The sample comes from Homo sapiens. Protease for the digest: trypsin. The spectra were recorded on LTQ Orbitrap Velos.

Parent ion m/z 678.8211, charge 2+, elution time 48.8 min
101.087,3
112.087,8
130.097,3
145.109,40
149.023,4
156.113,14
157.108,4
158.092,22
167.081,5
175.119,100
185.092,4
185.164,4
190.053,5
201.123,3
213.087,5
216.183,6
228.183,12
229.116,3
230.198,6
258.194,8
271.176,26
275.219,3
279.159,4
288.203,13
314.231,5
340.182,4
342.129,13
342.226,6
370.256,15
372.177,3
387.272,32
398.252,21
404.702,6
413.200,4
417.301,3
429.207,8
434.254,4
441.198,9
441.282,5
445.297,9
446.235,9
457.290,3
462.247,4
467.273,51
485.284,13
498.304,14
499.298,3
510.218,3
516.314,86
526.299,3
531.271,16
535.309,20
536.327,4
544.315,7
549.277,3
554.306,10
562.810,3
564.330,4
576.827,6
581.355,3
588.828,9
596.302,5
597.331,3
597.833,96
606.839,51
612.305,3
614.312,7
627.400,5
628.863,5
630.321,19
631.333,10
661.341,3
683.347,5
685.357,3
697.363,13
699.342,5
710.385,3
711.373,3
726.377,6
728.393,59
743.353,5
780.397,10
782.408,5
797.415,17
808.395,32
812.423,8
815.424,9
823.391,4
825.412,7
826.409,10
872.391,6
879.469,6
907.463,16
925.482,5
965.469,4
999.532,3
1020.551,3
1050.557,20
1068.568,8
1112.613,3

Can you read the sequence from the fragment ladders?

Given a precursor m/z of 678.8211 and a charge of 2+, the neutral mass equals 1355.628 Da.

y ladder from the C-terminus, baseline water + proton = 19.018:
y1 175.119: +156.101 = R
y2 288.203: +113.084 = L/I
y3 387.272: +99.069 = V
y4 516.314: +129.042 = E
y6 728.393: +212.079 = a gap that may be D + P (this step gives no order)
Gap between the last y ion and the whole peptide (MH+): 628.24 = an unread stretch

The b series goes from the N-terminus, and its starting value is a proton (1.007):
b1 190.053: +189.046 = M(+15.99) with the terminal +42.01
b2 462.247: +272.194 = K(+144.10)

Given the precursor mass, the b ion at 462.247 and the y ion at 728.393 break bonds that are 167.00 apart: S(+79.97)

Partial sequence: [Acetyl]-M[Oxidation]K[iTRAQ4plex]S[Phospho]<gap 212.079>EVLR. L = Leu or Ile.

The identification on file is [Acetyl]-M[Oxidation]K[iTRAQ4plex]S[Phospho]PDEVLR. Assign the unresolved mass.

212.079 Da is PD, whose residues add up to 212.080.
The whole peptide comes to 1355.628 Da, against 1355.628 measured.

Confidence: very high, 99%
Peak labels: 112.087 = immonium R-17; 145.109 = intact tag; 157.108 = y1-18; 158.092 = y1-17; 175.119 = y1; 190.053 = b1; 271.176 = y2-17; 288.203 = y2; 342.129 = PDE internal; 372.177 = b5-98^2; 387.272 = y3; 398.252 = b2-64; 434.254 = a2; 441.198 = PDEV internal; 462.247 = b2; 498.304 = y4-18; 499.298 = y4-18 iso1; 516.314 = y4; 531.271 = b3-98; 535.309 = y8-98^2; 614.312 = y5-17; 710.385 = y6-18; 711.373 = y6-17; 728.393 = y6; 743.353 = b5-98; 797.415 = y7-98; 872.391 = b6-98